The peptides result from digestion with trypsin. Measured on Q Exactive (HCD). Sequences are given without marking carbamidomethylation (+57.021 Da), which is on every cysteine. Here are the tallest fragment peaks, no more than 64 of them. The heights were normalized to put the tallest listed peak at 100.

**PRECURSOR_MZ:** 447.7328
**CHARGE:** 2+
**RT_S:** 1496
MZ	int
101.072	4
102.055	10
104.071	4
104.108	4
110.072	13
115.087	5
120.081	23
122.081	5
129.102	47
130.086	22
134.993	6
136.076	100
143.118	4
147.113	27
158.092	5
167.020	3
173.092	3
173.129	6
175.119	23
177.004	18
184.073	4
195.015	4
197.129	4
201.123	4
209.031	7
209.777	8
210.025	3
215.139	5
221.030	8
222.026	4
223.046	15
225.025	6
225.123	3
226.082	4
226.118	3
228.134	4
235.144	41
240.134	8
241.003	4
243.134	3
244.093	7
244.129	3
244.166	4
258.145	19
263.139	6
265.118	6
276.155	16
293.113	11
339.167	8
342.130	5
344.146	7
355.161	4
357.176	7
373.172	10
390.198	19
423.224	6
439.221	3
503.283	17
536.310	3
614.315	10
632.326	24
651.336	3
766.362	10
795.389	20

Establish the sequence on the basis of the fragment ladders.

The precursor's neutral mass is 893.451 Da, given m/z 447.7328 and charge 2+.

Start at 19.018 (water plus a proton) and follow the y series from the C-terminus:
y1 147.113: +128.095 = K
y2 276.155: +129.042 = E
y3 423.224: +147.069 = F
y4 536.310: +113.086 = L/I
y5 651.336: +115.026 = D
y6 766.362: +115.026 = D
Delta mass, final y ion to intact peptide (MH+): 128.10 = K

For the matched peptide, KDDLFEK, the calculated mass is 893.449 Da. The mass differences alone cannot distinguish L from I.

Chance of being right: 95%
Assignments:
m/z 129.102: y1-H2O
m/z 147.113: y1
m/z 120.081: imm. F
m/z 130.086: y1-NH3
m/z 258.145: y2-H2O
m/z 276.155: y2
m/z 766.362: y6
m/z 102.055: imm. E
m/z 344.146: internal-DDL
m/z 423.224: y3
m/z 342.130: b3-NH3
m/z 244.129: b2
m/z 536.310: y4
m/z 651.336: y5
m/z 439.221: precursor-NH3++
m/z 226.118: b2-H2O
Probably co-isolated: VYELNEK (2+), giving b2 263.139, y3 390.198, y4 503.283, y5 632.326, y6 795.389